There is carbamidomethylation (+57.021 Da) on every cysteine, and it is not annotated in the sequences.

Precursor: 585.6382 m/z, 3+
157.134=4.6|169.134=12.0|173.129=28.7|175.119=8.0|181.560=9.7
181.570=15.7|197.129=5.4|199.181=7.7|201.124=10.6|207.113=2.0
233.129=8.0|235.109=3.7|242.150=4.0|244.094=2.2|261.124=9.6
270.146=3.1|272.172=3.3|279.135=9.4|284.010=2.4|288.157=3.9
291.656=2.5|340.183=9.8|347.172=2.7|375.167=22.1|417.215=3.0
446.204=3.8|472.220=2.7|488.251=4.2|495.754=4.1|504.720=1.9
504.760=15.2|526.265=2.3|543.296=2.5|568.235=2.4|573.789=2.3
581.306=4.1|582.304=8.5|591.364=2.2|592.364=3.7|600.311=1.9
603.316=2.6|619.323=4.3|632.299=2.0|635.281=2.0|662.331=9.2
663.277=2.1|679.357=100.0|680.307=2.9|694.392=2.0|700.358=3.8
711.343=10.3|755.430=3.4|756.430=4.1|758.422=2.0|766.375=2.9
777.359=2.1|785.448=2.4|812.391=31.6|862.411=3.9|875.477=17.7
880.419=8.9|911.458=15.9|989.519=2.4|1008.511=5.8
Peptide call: SLSFAPYNPVPPFYR
Assignment confidence: near certain, 99%
Not ruled out: none found
PTMs: none | Theoretical neutral mass: 1753.8828 Da | Matched intensity: 60% | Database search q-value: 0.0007 | Order taken from the database: S1-L2, F4-P6, P9-V10, P12-Y14
Peak labels:
157.134=4.6 ?|169.134=12.0 internal PV-CO|173.129=28.7 a2+|175.119=8.0 y1+|181.560=9.7 ?
181.570=15.7 ?|197.129=5.4 internal PV|199.181=7.7 ?|201.124=10.6 b2+|207.113=2.0 internal SF-CO
233.129=8.0 internal PY-CO|235.109=3.7 internal SF|242.150=4.0 ?|244.094=2.2 ?|261.124=9.6 internal PY
270.146=3.1 b3-H2O+|272.172=3.3 ?|279.135=9.4 ?|284.010=2.4 ?|288.157=3.9 b3+
291.656=2.5 y4++|340.183=9.8 y5++|347.172=2.7 ?|375.167=22.1 internal PYN|417.215=3.0 b4-H2O+
446.204=3.8 internal APYN|472.220=2.7 internal PYNP|488.251=4.2 b5-H2O+|495.754=4.1 ?|504.720=1.9 ?
504.760=15.2 ?|526.265=2.3 ?|543.296=2.5 ?|568.235=2.4 ?|573.789=2.3 ?
581.306=4.1 ?|582.304=8.5 y4+|591.364=2.2 ?|592.364=3.7 ?|600.311=1.9 ?
603.316=2.6 b6+|619.323=4.3 ?|632.299=2.0 ?|635.281=2.0 ?|662.331=9.2 y5-NH3+
663.277=2.1 ?|679.357=100.0 y5+|680.307=2.9 ?|694.392=2.0 ?|700.358=3.8 ?
711.343=10.3 ?|755.430=3.4 ?|756.430=4.1 ?|758.422=2.0 ?|766.375=2.9 b7+
777.359=2.1 ?|785.448=2.4 ?|812.391=31.6 ?|862.411=3.9 b8-H2O+|875.477=17.7 y7+
880.419=8.9 b8+|911.458=15.9 ?|989.519=2.4 y8+|1008.511=5.8 ?

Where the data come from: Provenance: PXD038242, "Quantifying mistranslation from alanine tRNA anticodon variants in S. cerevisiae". The sample was prepared from Saccharomyces cerevisiae. Conditions of this sample: material: cells; medium: medium lacking leucine and uracil. Digestion was done with trypsin. The instrument in this experiment was Orbitrap Eclipse; ions were fragmented by HCD.